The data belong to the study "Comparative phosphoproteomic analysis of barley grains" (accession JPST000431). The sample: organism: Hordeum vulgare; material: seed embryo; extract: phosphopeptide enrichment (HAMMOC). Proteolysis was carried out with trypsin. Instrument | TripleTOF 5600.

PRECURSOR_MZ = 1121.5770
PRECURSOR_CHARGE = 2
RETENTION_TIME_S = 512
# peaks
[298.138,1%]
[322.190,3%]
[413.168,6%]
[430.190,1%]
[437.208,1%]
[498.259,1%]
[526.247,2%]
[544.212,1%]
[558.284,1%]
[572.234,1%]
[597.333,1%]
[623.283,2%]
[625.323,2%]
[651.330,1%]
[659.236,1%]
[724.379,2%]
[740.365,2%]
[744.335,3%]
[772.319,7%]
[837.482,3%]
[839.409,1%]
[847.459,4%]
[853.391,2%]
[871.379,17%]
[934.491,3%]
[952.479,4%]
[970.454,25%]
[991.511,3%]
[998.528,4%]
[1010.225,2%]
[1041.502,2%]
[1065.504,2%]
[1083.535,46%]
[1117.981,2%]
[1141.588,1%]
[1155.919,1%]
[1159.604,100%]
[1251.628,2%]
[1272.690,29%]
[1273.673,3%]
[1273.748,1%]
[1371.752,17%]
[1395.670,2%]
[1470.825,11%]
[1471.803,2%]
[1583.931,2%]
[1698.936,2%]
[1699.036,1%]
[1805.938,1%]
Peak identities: 1159.604 (y11) | 1083.535 (b10) | 1272.690 (y12) | 970.454 (b9) | 1371.752 (y13) | 871.379 (b8) | 1470.825 (y14) | 772.319 (b7) | 413.168 (PEAD internal) | 998.528 (y19(2+)) | 847.459 (y7) | 991.511 (y9) | 934.491 (y8) | 322.190 (y2) | 853.391 (b8-H2O) | 1583.931 (y15) | 1698.936 (y16) | 1395.670 (b14) | 1251.628 (b12) | 526.247 (PEADI internal) | 437.208 (y3) | 544.212 (b5) | 1141.588 (y11-H2O) | 1805.938 (b18) | 298.138 (PEA internal) | 659.236 (b6)
Likeliest peptide: DMPEADIVVLPAGSPVTLDFR (confidence 99%)
Modifications: none
Molecular formula: C100H160N24O32S
Precursor error: +1.9 ppm
Share of listed intensity explained: 88%
Bonds covered: 12 of 20
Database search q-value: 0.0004
Neutral mass: 2241.139 Da